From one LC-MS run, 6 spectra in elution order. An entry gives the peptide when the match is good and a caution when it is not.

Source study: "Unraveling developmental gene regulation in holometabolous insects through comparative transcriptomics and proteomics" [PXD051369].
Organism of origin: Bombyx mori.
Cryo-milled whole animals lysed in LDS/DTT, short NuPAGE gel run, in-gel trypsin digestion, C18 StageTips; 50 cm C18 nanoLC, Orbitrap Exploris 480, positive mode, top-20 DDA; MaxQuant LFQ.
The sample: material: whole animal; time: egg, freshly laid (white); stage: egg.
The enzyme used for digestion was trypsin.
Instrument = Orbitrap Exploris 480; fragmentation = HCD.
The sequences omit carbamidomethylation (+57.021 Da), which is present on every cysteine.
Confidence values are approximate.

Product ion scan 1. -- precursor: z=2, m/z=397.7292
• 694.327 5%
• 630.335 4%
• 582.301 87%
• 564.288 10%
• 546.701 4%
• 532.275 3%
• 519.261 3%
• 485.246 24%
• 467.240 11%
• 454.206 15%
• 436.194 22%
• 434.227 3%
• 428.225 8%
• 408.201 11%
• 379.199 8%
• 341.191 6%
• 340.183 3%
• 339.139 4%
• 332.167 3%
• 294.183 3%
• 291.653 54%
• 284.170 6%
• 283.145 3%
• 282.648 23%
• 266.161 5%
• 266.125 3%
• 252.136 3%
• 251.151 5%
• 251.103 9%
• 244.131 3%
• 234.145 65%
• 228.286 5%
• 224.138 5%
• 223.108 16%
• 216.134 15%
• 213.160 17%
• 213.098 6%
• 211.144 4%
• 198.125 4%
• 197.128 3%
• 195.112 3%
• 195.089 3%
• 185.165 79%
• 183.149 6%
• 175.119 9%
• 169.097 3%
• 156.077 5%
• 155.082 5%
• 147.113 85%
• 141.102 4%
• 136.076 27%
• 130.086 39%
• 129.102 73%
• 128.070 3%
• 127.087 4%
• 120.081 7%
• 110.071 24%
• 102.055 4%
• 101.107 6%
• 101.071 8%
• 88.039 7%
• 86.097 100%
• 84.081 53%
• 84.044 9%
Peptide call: VLPGSGHK [highly likely]
Annotation:
86.097 L/I immonium
582.301 y6
147.113 y1
185.165 a2
129.102 y1-H2O
291.653 y6++
84.081 K-NH3 immonium
130.086 y1-NH3
110.071 H immonium
485.246 y5
282.648 y6-H2O++
436.194 internal PGSGH
213.160 b2
467.240 y5-H2O
564.288 y6-H2O
428.225 y4
341.191 y3
183.149 internal LP-CO
101.107 K immonium
284.170 y2
266.161 y2-H2O
155.082 internal PG
127.087 internal PG-CO
211.144 internal LP
339.139 internal GSGH
630.335 b7-H2O
195.089 internal GH

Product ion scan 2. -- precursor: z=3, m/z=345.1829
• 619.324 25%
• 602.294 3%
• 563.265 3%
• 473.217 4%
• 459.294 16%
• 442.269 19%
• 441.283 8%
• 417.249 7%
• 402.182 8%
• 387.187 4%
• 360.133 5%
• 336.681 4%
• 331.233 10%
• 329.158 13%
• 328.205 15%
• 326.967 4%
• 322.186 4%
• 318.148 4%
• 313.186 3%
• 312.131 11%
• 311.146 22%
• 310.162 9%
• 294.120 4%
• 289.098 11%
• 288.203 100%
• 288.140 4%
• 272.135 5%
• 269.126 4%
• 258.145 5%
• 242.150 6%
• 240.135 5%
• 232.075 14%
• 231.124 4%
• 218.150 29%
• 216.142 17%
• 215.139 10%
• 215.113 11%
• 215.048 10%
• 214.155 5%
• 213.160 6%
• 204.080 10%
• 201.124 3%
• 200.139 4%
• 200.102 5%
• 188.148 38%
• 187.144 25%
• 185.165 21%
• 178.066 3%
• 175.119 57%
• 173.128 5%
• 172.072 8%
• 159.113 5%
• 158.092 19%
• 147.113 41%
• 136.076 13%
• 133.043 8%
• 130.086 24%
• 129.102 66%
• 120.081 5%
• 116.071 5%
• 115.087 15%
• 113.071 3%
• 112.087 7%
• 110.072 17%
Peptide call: no peptide assigned

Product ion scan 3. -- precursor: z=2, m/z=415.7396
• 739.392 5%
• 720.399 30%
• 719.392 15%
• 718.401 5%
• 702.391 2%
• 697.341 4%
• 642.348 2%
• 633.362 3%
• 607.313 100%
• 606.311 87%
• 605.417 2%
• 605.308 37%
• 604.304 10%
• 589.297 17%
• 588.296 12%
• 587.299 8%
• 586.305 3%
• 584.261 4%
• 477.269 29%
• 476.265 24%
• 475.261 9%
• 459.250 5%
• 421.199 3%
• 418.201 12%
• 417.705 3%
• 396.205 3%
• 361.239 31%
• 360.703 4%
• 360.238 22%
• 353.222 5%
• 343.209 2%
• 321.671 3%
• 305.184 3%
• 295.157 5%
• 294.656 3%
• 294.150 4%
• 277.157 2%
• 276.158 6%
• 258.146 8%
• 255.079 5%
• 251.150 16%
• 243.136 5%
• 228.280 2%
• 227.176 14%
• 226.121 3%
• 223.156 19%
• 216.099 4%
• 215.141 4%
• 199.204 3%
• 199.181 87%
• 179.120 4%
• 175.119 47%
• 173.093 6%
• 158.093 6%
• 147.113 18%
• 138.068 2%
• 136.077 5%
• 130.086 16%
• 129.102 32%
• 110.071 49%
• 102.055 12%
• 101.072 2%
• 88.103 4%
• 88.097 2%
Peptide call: LIEDGKR [more likely than not]
Annotation:
199.181 a2
175.119 y1
360.238 y3
227.176 b2
102.055 E immonium
604.304 y5
475.261 y4
158.093 y1-NH3
586.305 y5-H2O
343.209 y3-NH3

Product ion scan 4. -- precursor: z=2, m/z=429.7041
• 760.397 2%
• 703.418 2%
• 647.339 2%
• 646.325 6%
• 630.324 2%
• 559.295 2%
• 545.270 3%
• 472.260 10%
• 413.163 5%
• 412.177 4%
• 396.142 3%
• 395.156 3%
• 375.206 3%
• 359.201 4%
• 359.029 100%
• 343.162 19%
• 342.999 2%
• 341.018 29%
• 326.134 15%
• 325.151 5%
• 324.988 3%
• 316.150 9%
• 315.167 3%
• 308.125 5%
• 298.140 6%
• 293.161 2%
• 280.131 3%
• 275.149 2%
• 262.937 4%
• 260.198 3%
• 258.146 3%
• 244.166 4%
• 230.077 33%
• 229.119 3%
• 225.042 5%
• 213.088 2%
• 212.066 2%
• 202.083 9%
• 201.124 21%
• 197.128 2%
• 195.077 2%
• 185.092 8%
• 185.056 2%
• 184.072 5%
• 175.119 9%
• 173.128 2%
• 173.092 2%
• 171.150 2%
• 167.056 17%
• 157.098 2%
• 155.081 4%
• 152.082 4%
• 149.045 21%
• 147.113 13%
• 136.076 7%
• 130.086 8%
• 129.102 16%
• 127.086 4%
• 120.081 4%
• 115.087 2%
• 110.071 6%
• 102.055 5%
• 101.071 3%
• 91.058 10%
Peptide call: DPSSPPMK [highly likely]
Annotation:
129.102 y1-H2O
147.113 y1
472.260 y4
185.092 a2
130.086 y1-NH3
646.325 y6
375.206 y3
213.088 b2
559.295 y5
195.077 b2-H2O

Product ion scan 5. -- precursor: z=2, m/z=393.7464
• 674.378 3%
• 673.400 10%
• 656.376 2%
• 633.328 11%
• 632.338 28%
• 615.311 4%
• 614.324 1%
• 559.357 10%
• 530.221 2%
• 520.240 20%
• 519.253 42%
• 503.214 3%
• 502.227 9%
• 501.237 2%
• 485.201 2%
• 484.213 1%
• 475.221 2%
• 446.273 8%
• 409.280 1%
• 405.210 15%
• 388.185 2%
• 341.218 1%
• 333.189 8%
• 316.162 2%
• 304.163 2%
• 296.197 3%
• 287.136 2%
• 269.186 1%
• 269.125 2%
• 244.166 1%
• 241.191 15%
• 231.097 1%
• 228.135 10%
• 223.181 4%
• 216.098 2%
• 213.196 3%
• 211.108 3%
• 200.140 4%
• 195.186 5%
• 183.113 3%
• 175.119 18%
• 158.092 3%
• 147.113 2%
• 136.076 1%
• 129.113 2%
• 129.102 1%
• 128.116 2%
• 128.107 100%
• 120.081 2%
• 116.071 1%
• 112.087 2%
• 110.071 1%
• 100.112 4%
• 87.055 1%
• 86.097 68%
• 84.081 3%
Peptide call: INLLGTR [highly likely]
Annotation:
86.097 L/I immonium
175.119 y1
673.400 y6
228.135 b2
559.357 y5
333.189 y3
446.273 y4
200.140 a2
158.092 y1-NH3
211.108 b2-NH3
656.376 y6-NH3
129.113 R immonium
112.087 R-NH3 immonium
316.162 y3-NH3
341.218 b3
87.055 N immonium

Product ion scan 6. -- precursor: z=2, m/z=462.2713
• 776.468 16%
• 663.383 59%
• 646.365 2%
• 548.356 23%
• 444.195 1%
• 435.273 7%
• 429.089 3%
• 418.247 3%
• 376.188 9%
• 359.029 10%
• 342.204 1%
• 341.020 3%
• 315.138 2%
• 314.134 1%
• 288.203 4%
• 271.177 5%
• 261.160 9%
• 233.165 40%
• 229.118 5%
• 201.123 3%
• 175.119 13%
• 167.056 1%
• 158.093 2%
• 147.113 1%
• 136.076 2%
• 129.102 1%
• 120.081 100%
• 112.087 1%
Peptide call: FLDLFIR [highly likely]
Annotation:
120.081 F immonium
663.383 y5
233.165 a2
548.356 y4
776.468 y6
175.119 y1
261.160 b2
376.188 b3
435.273 y3
271.177 y2-NH3
229.118 internal LD
288.203 y2
418.247 y3-NH3
201.123 internal LD-CO
158.093 y1-NH3
342.204 internal LDL
112.087 R-NH3 immonium